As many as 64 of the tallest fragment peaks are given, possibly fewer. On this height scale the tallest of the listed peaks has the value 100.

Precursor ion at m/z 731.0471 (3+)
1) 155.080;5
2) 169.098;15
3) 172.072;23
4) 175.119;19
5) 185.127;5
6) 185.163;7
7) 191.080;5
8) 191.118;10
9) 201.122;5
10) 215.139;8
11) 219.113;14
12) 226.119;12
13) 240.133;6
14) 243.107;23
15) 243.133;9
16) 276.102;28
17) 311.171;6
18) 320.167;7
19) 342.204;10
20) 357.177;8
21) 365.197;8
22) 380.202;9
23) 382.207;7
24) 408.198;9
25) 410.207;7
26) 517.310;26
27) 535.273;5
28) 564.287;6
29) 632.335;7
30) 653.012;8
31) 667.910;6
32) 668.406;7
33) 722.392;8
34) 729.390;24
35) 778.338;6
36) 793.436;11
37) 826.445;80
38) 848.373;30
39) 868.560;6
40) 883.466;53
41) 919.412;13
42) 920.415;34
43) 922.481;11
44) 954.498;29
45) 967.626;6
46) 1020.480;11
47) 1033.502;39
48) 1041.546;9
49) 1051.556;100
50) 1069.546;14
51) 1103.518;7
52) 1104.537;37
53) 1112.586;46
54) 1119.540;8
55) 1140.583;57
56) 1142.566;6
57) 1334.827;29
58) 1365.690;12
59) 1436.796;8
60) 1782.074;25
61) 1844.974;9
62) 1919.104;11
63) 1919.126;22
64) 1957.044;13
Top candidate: FAEPARPAASAAPAGPPDGLTAR, secure, 99%
Modifications: none
Formula: C96H151N29O30
Theoretical neutral mass: 2190.1182 Da
Matched intensity: 51%
Bonds covered: 10 of 22
Protein: Transcriptional regulatory protein LiaR (liaR5, A0ABY3YWZ0)
Order taken from the database: F1-A2, E3-A11, G19-A22
Explained peaks: 175.119 [y1+], 517.310 [y5+], 632.335 [y6+], 729.390 [y7+], 365.197 [y7++], 826.445 [y8+], 883.466 [y9+], 954.498 [y10+], 1051.556 [y11+], 219.113 [b2+], 1069.546 [b11+], 535.273 [b11++], 1140.583 [b12+], 1365.690 [b15+], 191.118 [a2+], 1041.546 [a11+], 1112.586 [a12+], 155.080 [internal-GP], 169.098 [internal-PA], 215.139 [internal-LT], 226.119 [internal-PAG], 240.133 [internal-PAA], 311.171 [internal-AAPA]

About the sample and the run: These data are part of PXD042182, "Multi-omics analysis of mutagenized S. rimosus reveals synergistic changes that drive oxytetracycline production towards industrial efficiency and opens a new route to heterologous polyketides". Species sampled: Streptomyces rimosus subsp. rimosus. The sample: material: cells. Protease for the digest: trypsin. Run on Q Exactive HF. Processing: isotope clusters collapsed and converted to charge 1; other peaks left as measured.